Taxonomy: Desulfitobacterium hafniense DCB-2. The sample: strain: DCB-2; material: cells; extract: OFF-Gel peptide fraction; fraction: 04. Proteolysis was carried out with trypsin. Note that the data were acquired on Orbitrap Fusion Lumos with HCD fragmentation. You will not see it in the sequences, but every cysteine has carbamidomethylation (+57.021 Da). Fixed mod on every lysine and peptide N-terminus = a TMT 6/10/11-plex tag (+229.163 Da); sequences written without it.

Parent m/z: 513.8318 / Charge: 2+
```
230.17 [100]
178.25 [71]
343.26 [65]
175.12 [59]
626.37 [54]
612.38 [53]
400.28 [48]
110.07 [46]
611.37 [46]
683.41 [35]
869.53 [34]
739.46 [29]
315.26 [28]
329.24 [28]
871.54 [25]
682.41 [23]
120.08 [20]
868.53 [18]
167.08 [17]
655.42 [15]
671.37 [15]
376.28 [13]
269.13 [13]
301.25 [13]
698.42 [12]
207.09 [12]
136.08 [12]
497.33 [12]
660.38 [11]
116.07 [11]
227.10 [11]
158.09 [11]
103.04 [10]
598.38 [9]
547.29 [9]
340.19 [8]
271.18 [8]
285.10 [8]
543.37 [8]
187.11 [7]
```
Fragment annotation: y1 = 175.12, y6 = 698.42, b1 = 329.24, b2 = 400.28, b3 = 497.33, b4 = 626.37, b5 = 739.46, y1-NH3 = 158.09, y2-NH3 = 271.18, a1 = 301.25, a4 = 598.38, internal PEL = 340.19, whole tag = 230.17
Best candidate: VAPELIR, 0.98
PTMs: only the fixed ones; Mass error: +5.3 ppm; Matched intensity: 38%; Bond coverage: 6 of 6; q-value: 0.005; Residues whose order the peaks leave open: none